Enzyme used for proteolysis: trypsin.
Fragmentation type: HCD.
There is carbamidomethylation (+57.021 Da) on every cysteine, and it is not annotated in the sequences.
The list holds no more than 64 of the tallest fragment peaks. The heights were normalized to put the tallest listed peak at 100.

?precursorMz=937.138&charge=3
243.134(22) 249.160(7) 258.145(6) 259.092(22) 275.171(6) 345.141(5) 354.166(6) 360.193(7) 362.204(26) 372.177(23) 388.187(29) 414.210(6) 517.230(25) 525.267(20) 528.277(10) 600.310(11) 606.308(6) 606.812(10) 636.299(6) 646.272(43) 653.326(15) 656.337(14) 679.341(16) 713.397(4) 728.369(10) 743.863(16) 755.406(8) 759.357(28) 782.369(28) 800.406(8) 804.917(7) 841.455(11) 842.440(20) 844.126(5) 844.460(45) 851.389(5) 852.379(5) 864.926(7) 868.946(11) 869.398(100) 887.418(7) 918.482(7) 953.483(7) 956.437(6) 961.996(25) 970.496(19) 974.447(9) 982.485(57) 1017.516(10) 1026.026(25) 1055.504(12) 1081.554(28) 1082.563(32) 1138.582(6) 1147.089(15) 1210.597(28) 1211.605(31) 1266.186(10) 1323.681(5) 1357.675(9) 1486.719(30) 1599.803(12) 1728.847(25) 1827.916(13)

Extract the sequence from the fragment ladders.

At charge 3+, a precursor m/z of 937.138 gives a neutral mass of 2808.392 Da.

Reading the y ions from the C-terminus, with water plus a proton (19.018) as the start:
y2 275.171: +256.153 = a gap that could be K + Q
y3 362.204: +87.033 = S
y4 525.267: +163.063 = Y
y5 653.326: +128.059 = Q
y6 782.369: +129.043 = E
y7 869.398: +87.029 = S
y8 982.485: +113.087 = L/I
y9 1081.554: +99.069 = V
y10 1210.597: +129.043 = E
y11 1323.681: +113.084 = L/I
Remainder from the last y ion to MH+: 1485.72 = a gap, left open

Reading the b ions from the N-terminus, with a proton (1.007) as the start:
b? 388.187: +387.180 = a gap, left open
b? 517.230: +129.043 = E
b? 646.272: +129.042 = E
b? 759.357: +113.085 = L/I
b? 887.418: +128.061 = Q
b? 974.447: +87.029 = S
b? 1357.675: +383.228 = a gap, left open
b? 1486.719: +129.044 = E
b? 1599.803: +113.084 = L/I
b? 1728.847: +129.044 = E
b? 1827.916: +99.069 = V

Sequence with mass gaps: {387.180}EELQS{383.228}ELEVLSEQYS{256.153}. Leu and Ile weigh the same, so both are written L.

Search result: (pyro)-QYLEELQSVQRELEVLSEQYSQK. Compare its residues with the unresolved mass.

The gap of 387.180 is (pyro)-QYL, calculated 387.179.
The gap of 383.228 is VQR, calculated 383.228.
The gap of 256.153 is QK, calculated 256.154.
The peptide's calculated mass is 2808.382 Da.

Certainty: 99%
Annotation: [(243.134, "internal-LE"), (258.145, "y2-NH3"), (259.092, "internal-EE"), (275.171, "y2"), (345.141, "internal-SEQ"), (354.166, "internal-LEE-H2O"), (360.193, "a3"), (362.204, "y3"), (372.177, "internal-LEE"), (388.187, "b3"), (414.210, "internal-QRE"), (517.230, "b4"), (525.267, "y4"), (528.277, "internal-RELE"), (636.299, "y5-NH3"), (646.272, "b5"), (653.326, "y5"), (679.341, "b11++"), (743.863, "b12++"), (759.357, "b6"), (782.369, "y6"), (800.406, "b13++"), (804.917, "y13++"), (851.389, "y7-H2O"), (852.379, "y7-NH3"), (864.926, "b14++"), (868.946, "y14++"), (869.398, "y7"), (887.418, "b7"), (918.482, "y15++"), (953.483, "y16-NH3++"), (956.437, "b8-H2O"), (961.996, "y16++"), (974.447, "b8"), (982.485, "y8"), (1017.516, "y17-NH3++"), (1026.026, "y17++"), (1055.504, "b9-H2O"), (1081.554, "y9"), (1082.563, "y18++"), (1138.582, "y19-NH3++"), (1147.089, "y19++"), (1210.597, "y10"), (1211.605, "y20++"), (1323.681, "y11"), (1357.675, "b11"), (1486.719, "b12"), (1599.803, "b13"), (1728.847, "b14"), (1827.916, "b15")]